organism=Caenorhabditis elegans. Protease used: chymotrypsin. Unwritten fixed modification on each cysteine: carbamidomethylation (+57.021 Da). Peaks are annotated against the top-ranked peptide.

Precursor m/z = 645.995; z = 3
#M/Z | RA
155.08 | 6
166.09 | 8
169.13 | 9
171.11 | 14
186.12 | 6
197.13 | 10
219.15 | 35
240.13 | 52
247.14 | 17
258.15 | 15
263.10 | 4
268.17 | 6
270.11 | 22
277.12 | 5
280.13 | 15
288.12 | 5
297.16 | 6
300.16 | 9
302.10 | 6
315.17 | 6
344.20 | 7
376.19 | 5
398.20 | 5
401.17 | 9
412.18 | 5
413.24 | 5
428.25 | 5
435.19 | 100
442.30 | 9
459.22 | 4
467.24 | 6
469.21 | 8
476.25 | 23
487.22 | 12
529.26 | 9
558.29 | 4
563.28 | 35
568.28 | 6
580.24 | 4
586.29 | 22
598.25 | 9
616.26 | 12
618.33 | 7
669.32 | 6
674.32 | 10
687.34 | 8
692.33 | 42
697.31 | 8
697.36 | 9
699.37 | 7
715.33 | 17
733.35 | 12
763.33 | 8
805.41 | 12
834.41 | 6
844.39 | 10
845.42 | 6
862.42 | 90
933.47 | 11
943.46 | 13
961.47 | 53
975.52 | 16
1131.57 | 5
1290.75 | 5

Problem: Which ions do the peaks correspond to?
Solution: y1 +F 166.09, y4 +PGD 435.19, y5 +K 563.28, y6 +E 692.33, y7 +I 805.41, y8 +G 862.42, y9 +I 975.52, y16++ 845.42, b2 +VF 247.14, b3 +E 376.19, b6 +GKG 618.33, b7 +D 733.35, b9 +EV 961.47, b11 +IG 1131.57, y2-H2O 263.10, y6-H2O 674.32, b8-H2O 844.39, b9-H2O 943.46, b10-NH3++ 529.26, a2 219.15, a9 933.47, internal PG 155.08, internal IG 171.11, internal GK 186.12, internal EK-H2O 240.13, internal EK 258.15, internal PGD 270.11, internal FE 277.12, internal EGK-H2O 297.16, internal GIE 300.16, internal GDE 302.10, internal EGK 315.17, internal KPGD 398.20, internal GDEV 401.17, internal IGIE 413.24, internal GIEK 428.25

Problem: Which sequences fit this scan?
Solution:
* VFEGKGDEVIGIEKPGDF: almost certain, 99%

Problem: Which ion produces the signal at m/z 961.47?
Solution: m/z 961.47 is due to b9, that is, the first 9 residues (VFEGKGDEV), charge 1+.

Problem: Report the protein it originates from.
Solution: DNaJ domain (Prokaryotic heat shock protein) (dnj-12, O45502), residues 224 to 241.

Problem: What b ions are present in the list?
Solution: b2, b3, b6, b7, b9 and b11.